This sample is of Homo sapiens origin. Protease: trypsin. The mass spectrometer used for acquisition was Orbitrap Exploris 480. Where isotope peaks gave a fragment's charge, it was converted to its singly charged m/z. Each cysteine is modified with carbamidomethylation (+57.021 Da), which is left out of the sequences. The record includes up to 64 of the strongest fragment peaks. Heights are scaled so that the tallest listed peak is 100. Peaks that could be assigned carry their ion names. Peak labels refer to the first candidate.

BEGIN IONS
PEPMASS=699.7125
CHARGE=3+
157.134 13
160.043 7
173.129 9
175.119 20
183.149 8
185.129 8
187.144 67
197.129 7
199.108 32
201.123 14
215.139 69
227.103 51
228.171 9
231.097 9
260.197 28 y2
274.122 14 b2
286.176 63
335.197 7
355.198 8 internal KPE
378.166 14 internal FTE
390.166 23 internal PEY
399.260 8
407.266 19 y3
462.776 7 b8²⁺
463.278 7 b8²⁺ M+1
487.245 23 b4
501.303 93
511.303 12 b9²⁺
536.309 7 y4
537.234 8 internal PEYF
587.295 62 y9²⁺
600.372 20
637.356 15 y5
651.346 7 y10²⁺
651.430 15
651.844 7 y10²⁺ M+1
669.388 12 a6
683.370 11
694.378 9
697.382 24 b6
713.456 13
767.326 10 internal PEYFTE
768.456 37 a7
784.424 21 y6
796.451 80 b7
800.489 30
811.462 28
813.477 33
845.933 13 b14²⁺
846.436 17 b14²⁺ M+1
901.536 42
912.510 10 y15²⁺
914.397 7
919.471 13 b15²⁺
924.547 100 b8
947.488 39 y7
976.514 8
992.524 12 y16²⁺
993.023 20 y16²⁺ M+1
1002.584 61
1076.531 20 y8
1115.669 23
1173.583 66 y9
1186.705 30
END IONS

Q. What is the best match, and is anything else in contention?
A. ICGRPIVKPEYFTEFLK - 99%